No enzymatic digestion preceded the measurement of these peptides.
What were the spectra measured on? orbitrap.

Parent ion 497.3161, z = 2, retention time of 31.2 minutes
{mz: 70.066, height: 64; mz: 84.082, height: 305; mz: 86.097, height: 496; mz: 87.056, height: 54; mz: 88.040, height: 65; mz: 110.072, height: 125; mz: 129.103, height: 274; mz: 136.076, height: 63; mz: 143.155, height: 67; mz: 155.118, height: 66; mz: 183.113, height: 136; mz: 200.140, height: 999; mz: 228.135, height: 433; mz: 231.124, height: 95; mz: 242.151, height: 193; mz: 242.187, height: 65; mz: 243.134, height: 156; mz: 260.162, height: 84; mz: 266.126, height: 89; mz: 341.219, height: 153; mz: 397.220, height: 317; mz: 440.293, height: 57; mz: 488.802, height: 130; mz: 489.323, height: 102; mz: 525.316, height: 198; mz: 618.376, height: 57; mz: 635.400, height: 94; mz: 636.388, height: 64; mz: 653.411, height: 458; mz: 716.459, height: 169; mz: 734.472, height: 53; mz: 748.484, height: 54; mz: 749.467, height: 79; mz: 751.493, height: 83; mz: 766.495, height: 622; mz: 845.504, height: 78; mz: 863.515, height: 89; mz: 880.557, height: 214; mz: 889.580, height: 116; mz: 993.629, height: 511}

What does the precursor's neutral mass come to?
Neutral mass: 992.618 Da; formula: (m/z − 1.00728) × 2.

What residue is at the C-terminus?
Leucine or isoleucine, L/I.

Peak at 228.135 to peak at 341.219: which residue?
A residue mass of 113.084, that of leucine or isoleucine (L/I), matches the observed gap of 113.084.

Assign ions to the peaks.
  260.162 y2+
  397.220 y3+
  525.316 y4+
  653.411 y5+
  766.495 y6+
  440.293 y7++
  228.135 b2+
  341.219 b3+
  734.472 b6+
  242.151 y2-H2O+
  243.134 y2-NH3+
  636.388 y5-NH3+
  749.467 y6-NH3+
  716.459 b6-H2O+
  845.504 b7-NH3+
  87.056 a1+
  200.140 a2+
  488.802 prec-NH3++
  993.629 prec+
  242.187 int(LK)
  266.126 int(HQ)
  84.082 immonium K-NH3
  86.097 immonium L/I
  110.072 immonium H

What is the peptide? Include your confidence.
NLLKKHQL
How sure: 99%

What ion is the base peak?
The peak at m/z 200.140 is a2+: the first 2 residues (NL), charge 1+, minus CO.

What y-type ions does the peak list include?
y2, y3, y4, y5, y6 and y7.

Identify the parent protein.
Spectrin alpha chain, erythrocytic 1 (SPTA1, P02549), residues 1644 to 1651; it is shared, with other genes numbering 1.

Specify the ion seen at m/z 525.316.
Identity of m/z 525.316: y4+ - the last 4 residues (KHQL), charge 1+.